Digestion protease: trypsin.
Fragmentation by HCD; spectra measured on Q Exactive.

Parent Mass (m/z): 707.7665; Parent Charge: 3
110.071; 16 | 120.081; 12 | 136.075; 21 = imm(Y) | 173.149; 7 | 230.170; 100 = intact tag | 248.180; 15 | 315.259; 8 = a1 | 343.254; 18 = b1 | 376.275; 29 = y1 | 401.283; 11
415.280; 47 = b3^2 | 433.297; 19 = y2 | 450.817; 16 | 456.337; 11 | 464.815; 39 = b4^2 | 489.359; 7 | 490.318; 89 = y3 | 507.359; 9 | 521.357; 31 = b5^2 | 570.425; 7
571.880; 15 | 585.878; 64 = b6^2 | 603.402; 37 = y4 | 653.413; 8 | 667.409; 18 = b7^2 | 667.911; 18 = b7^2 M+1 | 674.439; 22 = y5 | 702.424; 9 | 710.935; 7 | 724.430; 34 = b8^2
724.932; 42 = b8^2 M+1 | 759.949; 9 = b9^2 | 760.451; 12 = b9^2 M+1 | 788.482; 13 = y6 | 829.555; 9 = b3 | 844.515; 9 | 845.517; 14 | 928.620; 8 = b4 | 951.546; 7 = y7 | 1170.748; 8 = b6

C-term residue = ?
That is lysine (K).

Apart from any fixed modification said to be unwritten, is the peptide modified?
Yep: a TMT 6/10/11-plex tag on the N-terminus, a TMT 6/10/11-plex tag on K2 and a TMT 6/10/11-plex tag on K13.

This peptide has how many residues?
Residue count: 13.

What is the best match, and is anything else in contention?
(tmt)-LK(tmt)EVLEYNALGGK(tmt)
ID confidence: very high
Other possibilities: none found